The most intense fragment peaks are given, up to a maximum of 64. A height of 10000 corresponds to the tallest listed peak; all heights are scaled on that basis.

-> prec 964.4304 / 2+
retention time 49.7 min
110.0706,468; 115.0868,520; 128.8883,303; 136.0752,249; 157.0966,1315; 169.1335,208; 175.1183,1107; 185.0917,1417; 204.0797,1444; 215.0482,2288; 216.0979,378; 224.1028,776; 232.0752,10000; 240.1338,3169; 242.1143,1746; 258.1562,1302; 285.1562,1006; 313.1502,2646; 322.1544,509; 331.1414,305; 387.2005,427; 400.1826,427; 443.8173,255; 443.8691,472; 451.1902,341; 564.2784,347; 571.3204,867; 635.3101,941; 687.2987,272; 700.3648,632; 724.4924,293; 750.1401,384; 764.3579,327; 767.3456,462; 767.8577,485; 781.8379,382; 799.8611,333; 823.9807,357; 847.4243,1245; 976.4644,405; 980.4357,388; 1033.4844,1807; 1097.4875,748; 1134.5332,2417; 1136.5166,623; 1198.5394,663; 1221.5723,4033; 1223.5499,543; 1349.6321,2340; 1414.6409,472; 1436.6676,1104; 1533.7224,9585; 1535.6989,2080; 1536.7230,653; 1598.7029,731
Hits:
  AC(cam)VPSGASTGEFEALEM(ox)R - 0.99
Elemental formula: C79H126N22O30S2
Calculated monoisotopic mass: 1926.8452 Da
Precursor error: +0.6 ppm
Intensity explained: 55%
Backbone bonds with an ion: 10 of 17
Observed mass: 1926.846 Da
Residues the ladder does not order: A1-C2, P4-S8, G10-F12
Assignments: 175.1183 (y1) | 322.1544 (y2) | 451.1902 (y3) | 564.2784 (y4) | 635.3101 (y5) | 764.3579 (y6) | 1097.4875 (y9) | 1198.5394 (y10) | 232.0752 (b2) | 331.1414 (b3) | 258.1562 (y2-CH4SO) | 571.3204 (y5-CH4SO) | 847.4243 (y7-CH4SO) | 976.4644 (y8-CH4SO) | 1033.4844 (y9-CH4SO) | 1134.5332 (y10-CH4SO) | 1221.5723 (y11-CH4SO) | 1349.6321 (y13-CH4SO) | 1436.6676 (y14-CH4SO) | 204.0797 (a2) | 216.0979 (internal SGA) | 224.1028 (internal PSG-H2O) | 242.1143 (internal PSG) | 313.1502 (internal PSGA) | 400.1826 (internal PSGAS)

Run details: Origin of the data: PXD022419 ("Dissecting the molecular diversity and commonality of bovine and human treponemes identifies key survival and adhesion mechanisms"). Sample details: material: cell pellet. The protease used was trypsin. Spectra from Q Exactive.